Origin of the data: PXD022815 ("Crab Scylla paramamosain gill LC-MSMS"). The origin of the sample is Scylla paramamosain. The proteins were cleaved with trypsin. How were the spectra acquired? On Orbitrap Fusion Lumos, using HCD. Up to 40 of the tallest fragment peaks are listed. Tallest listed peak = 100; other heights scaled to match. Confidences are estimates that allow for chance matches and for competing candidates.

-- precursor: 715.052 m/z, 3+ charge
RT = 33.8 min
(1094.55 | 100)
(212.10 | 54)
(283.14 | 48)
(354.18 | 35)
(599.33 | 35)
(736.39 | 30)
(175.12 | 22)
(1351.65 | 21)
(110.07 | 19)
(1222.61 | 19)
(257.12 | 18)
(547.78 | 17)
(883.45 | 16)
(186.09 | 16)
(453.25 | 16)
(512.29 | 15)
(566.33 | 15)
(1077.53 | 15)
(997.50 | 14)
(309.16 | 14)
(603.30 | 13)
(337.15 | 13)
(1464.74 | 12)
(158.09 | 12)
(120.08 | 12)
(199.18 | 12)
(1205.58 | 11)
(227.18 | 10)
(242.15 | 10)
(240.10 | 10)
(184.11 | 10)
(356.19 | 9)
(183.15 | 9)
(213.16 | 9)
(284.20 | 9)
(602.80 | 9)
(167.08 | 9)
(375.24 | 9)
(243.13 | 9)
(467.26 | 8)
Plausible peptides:
1) IPNAAVLLEQPNFHSHTVR - 99%
Modified residues: none
Elemental formula: C96H151N29O27
Explained intensity: 94%
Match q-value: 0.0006
Stretches of unproven order: I1-A5, T17-V18
Annotation: {"1094.55": "y9", "212.10": "internal PN", "283.14": "internal PNA", "354.18": "internal PNAA", "599.33": "y5", "736.39": "y6", "175.12": "y1", "1351.65": "y11", "110.07": "imm H", "1222.61": "y10", "257.12": "internal NAA", "547.78": "y9(2+)", "883.45": "y7", "186.09": "internal NA", "453.25": "internal PNAAV", "512.29": "y4", "566.33": "b6", "1077.53": "y9-NH3", "997.50": "y8", "603.30": "y10-NH3(2+)", "1464.74": "y12", "158.09": "y1-NH3", "120.08": "imm F", "199.18": "internal LL-CO", "1205.58": "y10-NH3", "227.18": "internal LL", "242.15": "internal AAV", "184.11": "internal PN-CO", "356.19": "internal NAAV", "183.15": "a2", "213.16": "internal VL", "284.20": "internal AVL", "602.80": "y10-H2O(2+)", "375.24": "y3", "243.13": "internal LE", "467.26": "b5"}